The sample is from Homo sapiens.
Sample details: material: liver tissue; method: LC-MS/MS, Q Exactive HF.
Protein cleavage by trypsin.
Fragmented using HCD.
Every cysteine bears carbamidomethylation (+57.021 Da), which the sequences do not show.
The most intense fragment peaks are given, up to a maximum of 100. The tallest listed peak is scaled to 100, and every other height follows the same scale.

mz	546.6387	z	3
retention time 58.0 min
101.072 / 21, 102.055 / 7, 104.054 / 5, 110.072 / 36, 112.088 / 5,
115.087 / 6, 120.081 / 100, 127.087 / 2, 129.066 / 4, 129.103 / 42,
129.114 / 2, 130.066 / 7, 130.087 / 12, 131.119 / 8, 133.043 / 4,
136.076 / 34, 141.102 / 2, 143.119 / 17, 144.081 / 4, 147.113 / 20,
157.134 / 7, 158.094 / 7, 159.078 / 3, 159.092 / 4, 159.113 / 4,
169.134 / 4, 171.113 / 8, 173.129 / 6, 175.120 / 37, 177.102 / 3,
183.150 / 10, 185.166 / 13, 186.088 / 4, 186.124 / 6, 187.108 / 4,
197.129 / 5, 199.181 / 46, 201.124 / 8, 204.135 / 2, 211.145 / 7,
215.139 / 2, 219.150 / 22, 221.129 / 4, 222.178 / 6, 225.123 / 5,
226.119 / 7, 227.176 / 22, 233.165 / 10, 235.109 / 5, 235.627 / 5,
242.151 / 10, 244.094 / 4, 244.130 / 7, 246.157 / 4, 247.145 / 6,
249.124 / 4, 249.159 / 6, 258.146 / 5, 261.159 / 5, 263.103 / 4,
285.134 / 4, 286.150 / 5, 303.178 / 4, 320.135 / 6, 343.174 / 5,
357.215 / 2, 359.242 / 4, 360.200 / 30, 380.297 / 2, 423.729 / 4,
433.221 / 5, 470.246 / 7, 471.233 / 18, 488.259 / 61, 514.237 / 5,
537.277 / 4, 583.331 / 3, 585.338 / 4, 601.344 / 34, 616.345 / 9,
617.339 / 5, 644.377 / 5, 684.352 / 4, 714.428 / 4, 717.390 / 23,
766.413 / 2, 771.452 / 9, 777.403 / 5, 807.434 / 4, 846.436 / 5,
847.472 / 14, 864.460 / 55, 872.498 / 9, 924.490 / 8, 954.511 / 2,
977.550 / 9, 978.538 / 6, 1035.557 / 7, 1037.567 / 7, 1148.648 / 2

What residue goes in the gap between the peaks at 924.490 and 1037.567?
The match is leucine or isoleucine (L/I): gap 113.077, residue mass 113.084.

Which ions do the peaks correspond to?
m/z 175.12: y1
m/z 303.18: y2
m/z 360.20: y3
m/z 488.26: y4
m/z 601.34: y5
m/z 714.43: y6
m/z 771.45: y7
m/z 872.50: y8
m/z 1035.56: y9
m/z 1148.65: y10
m/z 247.15: b2
m/z 766.41: b6
m/z 924.49: b8
m/z 1037.57: b9
m/z 158.09: y1-NH3
m/z 286.15: y2-NH3
m/z 343.17: y3-NH3
m/z 470.25: y4-H2O
m/z 471.23: y4-NH3
m/z 585.34: b5-H2O
m/z 219.15: a2
m/z 357.22: internal-DKL
m/z 101.07: imm(Q)
m/z 112.09: imm(R-NH3)
m/z 120.08: imm(F)
m/z 129.11: imm(R)
m/z 136.08: imm(Y)

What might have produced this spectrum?
FVDKLYTGLIQGQR - 99%

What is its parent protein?
Methylmalonic aciduria type A protein, mitochondrial (MMAA, Q8IVH4), residues 85 to 98.